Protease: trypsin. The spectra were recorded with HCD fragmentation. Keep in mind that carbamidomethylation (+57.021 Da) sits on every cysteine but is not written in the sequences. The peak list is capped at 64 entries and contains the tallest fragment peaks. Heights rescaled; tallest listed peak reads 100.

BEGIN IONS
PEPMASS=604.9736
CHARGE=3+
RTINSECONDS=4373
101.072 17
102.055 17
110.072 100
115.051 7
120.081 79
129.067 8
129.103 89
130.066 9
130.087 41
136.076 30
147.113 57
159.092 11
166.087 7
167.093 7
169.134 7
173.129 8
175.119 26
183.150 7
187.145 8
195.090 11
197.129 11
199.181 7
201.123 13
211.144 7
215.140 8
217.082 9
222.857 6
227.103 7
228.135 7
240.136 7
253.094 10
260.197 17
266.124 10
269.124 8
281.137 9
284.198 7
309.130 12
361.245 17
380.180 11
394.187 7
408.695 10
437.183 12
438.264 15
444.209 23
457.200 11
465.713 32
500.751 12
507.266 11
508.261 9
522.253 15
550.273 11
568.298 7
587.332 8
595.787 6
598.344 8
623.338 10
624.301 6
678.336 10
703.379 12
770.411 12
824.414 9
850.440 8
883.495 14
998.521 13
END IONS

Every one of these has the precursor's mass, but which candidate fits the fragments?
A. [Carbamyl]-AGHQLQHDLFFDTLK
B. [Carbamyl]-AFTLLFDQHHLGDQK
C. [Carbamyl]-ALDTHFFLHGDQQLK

Option A, [Carbamyl]-AGHQLQHDLFFDTLK.

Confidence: 0.99
Peaks accounted for: 101.072 is imm(Q), 110.072 is imm(H), 115.051 is b(1), 120.081 is imm(F), 129.103 is y(1)-H2O, 130.087 is y(1)-NH3, 147.113 is y(1), 187.145 is internal-TL-CO, 197.129 is internal-TL-H2O, 215.140 is internal-TL, 217.082 is internal-DT, 253.094 is internal-HD, 260.197 is y(2), 266.124 is internal-HQ, 281.137 is a(3), 309.130 is b(3), 361.245 is y(3), 437.183 is b(4), 457.200 is b(8)-NH3 2+, 465.713 is b(8) 2+, 507.266 is internal-HQLQ, 522.253 is b(9) 2+, 550.273 is b(5), 568.298 is y(9) 2+, 595.787 is b(10) 2+, 623.338 is y(5), 678.336 is b(6), 770.411 is y(6), 883.495 is y(7), 998.521 is y(8)